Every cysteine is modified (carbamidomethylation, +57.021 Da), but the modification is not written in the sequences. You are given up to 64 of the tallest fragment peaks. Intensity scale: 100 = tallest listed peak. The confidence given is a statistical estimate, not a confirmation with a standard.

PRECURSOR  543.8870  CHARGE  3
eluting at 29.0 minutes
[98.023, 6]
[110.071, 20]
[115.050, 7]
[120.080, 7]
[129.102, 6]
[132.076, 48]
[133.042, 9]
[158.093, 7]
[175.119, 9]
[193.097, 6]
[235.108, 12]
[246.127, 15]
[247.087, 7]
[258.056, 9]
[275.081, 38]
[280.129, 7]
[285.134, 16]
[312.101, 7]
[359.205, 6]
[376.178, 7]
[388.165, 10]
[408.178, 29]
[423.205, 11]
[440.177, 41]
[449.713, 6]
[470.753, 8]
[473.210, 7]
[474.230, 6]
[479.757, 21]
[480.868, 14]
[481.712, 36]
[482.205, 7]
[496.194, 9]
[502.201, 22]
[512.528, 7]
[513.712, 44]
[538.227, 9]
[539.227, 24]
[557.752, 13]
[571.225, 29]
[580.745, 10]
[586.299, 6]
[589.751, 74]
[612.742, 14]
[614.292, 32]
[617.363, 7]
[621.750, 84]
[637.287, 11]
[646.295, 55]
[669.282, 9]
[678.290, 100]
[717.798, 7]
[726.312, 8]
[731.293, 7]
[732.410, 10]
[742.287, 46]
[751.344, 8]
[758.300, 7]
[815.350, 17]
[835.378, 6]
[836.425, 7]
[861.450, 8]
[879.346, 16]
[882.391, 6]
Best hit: NCLTDFHGM(ox)DM(ox)TR [0.99]
Error: +0.6 ppm | Explained intensity: 69% | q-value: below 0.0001 | Protein match: Small ribosomal subunit protein eS1 (RPS3A, A0A125YZM9)
Ion assignments:
| m/z | ion |
|---|---|
| 110.071 | H immonium |
| 120.080 | F immonium |
| 133.042 | C(cam) immonium |
| 158.093 | y_1-NH3 |
| 175.119 | y_1 |
| 247.087 | a_2 |
| 258.056 | b_2-NH3 |
| 275.081 | b_2 |
| 285.134 | int FH |
| 359.205 | y_3-CH4SO |
| 388.165 | b_3 |
| 408.178 | y_7-CH4SO²⁺ |
| 423.205 | y_3 |
| 440.177 | y_7²⁺ |
| 474.230 | y_4-CH4SO |
| 481.712 | y_8-CH4SO²⁺ |
| 513.712 | y_8²⁺ |
| 538.227 | y_4 |
| 539.227 | y_9-CH4SO²⁺ |
| 571.225 | y_9²⁺ |
| 589.751 | y_10-CH4SO²⁺ |
| 612.742 | y_10-H2O²⁺ |
| 621.750 | y_10²⁺ |
| 646.295 | y_11-CH4SO²⁺ |
| 669.282 | y_11-H2O²⁺ |
| 678.290 | y_11²⁺ |
| 726.312 | y_12-CH4SO²⁺ |
| 742.287 | y_6 |
| 758.300 | y_12²⁺ |
| 815.350 | y_7-CH4SO |
| 879.346 | y_7 |

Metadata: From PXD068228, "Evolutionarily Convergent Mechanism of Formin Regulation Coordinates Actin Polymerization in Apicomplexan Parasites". The biological source of the sample is Toxoplasma gondii ME49. The sample: strain: ME49; extract: in-gel tryptic digest. Proteolysis: trypsin. Measurements were performed with Orbitrap Eclipse as the instrument.